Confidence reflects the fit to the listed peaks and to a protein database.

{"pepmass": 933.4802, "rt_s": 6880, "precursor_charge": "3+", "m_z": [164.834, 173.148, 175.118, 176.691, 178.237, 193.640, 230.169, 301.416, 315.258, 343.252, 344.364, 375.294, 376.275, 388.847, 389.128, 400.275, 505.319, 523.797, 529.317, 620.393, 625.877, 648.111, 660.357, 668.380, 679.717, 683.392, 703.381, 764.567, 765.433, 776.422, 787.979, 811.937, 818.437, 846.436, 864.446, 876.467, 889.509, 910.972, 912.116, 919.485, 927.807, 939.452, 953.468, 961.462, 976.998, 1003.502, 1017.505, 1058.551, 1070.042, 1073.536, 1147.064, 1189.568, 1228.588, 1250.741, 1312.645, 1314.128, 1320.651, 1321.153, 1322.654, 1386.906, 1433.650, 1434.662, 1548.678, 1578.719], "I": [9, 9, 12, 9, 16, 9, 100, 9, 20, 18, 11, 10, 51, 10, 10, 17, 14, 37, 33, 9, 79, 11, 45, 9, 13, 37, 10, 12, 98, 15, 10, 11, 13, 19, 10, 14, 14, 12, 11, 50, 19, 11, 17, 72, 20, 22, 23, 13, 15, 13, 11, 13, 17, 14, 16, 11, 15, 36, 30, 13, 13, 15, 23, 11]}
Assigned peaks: y1 = 376.275, y2 = 505.319, y3 = 668.380, y4 = 765.433, y6 = 1250.741, y6^2 = 625.877, y7^2 = 683.392, y9^2 = 776.422, y10^2 = 811.937, y12^2 = 919.485, y13^2 = 976.998, y14^2 = 1070.042, y17^2 = 1228.588, b1 = 343.252, b2 = 400.275, b3 = 529.317, b4 = 660.357, b5 = 846.436, b6 = 961.462, b11 = 1433.650, b12 = 1548.678, b13^2 = 953.468, b14^2 = 1017.505, y5-NH3 = 876.467, y12-NH3^2 = 910.972, a1 = 315.258, a5 = 818.437, precursor-NH3^3 = 927.807, whole tag = 230.169, b11 M+1 = 1434.662
Plausible peptides: {"[TMT6plex]-LGEMWN[Deamidated]NTAADDK[TMT6plex]QPYEK[TMT6plex]": 0.99}
Intensity explained: 66%
Cleavages seen: 15 of 17
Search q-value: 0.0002
Taxon: Felis catus
Neutral mass: 2797.419 Da

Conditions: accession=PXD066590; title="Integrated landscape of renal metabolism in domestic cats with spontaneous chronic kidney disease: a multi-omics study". The sample material stems from Felis catus. Experimental condition: material: kidney cortex. The proteins had been digested by trypsin. The instrument used was Orbitrap Fusion Lumos.